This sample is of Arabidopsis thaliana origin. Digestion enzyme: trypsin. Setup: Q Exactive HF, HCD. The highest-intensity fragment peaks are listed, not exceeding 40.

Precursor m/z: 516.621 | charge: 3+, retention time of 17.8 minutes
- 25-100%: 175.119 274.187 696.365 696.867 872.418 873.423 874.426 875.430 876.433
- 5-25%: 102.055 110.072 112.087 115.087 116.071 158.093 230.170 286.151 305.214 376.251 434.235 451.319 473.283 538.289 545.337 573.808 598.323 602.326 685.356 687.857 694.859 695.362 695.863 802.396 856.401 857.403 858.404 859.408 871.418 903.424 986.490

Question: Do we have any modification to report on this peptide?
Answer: Yes, it bears a TMTpro tag on the N-terminus.

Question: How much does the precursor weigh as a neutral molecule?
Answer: 1546.841 Da, calculated as (m/z − 1.00728) × 3.

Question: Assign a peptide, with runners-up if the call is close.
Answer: (tmtpro)-TRPSAEEAVQR (confidence 99%)

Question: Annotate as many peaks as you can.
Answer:
y1	175.12
y4	473.28
y5	602.33
y9	986.49
b7(2+)	538.29
b8(2+)	573.81
y1-17	158.09
y2-17	286.15
y8-17	872.42
b2-17	545.34
E immonium	102.06
R-17 immonium	112.09
intact tag	305.21
y8-17 13C	873.42